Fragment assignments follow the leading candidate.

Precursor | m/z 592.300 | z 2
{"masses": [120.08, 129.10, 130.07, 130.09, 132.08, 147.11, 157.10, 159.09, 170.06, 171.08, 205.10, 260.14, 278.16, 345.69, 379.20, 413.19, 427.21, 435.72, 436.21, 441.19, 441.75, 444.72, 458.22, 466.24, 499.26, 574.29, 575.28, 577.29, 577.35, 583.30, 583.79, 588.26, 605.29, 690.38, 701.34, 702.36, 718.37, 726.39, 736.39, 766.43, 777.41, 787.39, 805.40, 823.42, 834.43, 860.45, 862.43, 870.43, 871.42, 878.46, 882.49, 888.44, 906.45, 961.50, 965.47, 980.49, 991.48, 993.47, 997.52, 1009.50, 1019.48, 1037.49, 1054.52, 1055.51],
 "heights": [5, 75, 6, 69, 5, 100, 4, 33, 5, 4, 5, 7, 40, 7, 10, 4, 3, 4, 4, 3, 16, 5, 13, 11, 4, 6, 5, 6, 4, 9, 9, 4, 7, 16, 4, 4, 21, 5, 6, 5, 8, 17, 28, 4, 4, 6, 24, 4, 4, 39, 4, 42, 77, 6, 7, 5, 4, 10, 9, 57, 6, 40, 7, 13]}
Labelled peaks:
147.11 → y1 +K
278.16 → y2 +M
379.20 → y3 +T
466.24 → y4 +S
726.39 → y6 +FL
882.49 → y7 +R
441.75 → y7 2+
997.52 → y8 +D
499.26 → y8 2+
458.22 → b3 +WDR
605.29 → b4 +F
718.37 → b5 +L
805.40 → b6 +S
906.45 → b7 +T
1037.49 → b8 +M
129.10 → y1-H2O
130.09 → y1-NH3
260.14 → y2-H2O
980.49 → y8-NH3
441.19 → b3-NH3
588.26 → b4-NH3
701.34 → b5-NH3
787.39 → b6-H2O
888.44 → b7-H2O
444.72 → b7-H2O 2+
1019.48 → b8-H2O
577.29 → a4
690.38 → a5
777.41 → a6
878.46 → a7
1009.50 → a8
583.30 → precursor-H2O 2+
583.79 → precursor-NH3 2+
120.08 → imm. F
159.09 → imm. W
Candidate: WDRFLSTMK
Match probability: 0.99
Alternatives: none found
Modified residues: none
Formula: C54H82N14O14S
Share of listed intensity explained: 82%
Measured neutral mass: 1182.585 Da
Peptide ends: one end was not made by the enzyme

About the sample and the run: The digestion used trypsin. Mass spectrometer: Orbitrap Exploris 480. Fragmentation method: HCD.